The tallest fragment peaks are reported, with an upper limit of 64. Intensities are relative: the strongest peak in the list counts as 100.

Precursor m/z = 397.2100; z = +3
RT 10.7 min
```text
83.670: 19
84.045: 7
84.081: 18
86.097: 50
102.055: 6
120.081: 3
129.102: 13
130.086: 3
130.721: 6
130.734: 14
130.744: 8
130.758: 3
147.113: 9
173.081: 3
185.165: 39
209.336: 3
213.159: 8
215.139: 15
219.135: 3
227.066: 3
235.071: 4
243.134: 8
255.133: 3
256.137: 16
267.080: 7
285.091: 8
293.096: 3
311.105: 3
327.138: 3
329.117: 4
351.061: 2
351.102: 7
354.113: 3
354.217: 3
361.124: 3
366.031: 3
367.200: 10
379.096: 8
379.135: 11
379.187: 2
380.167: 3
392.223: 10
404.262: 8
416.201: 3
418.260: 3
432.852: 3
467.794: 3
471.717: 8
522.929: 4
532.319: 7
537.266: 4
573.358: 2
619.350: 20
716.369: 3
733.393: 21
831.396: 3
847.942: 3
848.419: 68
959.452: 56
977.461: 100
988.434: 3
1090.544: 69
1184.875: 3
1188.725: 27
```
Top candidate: VLEDNSQRTK
ID confidence: confident
Calculated mass: 1188.6099 Da
Explained intensity: 71%
Source protein: Microtubule-actin cross-linking factor 1, isoforms 1/2/3/4/5 (MACF1, Q9UPN3)
Species: Homo sapiens
Measured neutral mass: 1188.608 Da
Order not fixed by the main ion series: R8-T9
Peaks accounted for:
147.113: y(1)
404.262: y(3)
532.319: y(4)
619.350: y(5)
733.393: y(6)
367.200: y(6)^2+
848.419: y(7)
977.461: y(8)
1090.544: y(9)
213.159: b(2)
129.102: y(1)-H2O
130.086: y(1)-NH3
716.369: y(6)-NH3
831.396: y(7)-NH3
416.201: y(7)-NH3^2+
959.452: y(8)-H2O
537.266: y(9)-NH3^2+
185.165: a(2)
215.139: int. LE-CO
243.134: int. LE
84.045: imm(E-H2O)
84.081: imm(K-NH3)
86.097: imm(L/I)
102.055: imm(E)

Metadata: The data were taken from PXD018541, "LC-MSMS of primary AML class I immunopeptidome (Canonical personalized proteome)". Sample origin: Homo sapiens. Sample conditions: material: leukemic blasts; clinical group: acute myeloid leukemia; extract: MHC class I peptides. The spectra come from peptides that were not subjected to protease digestion. Instrument = Q Exactive HF.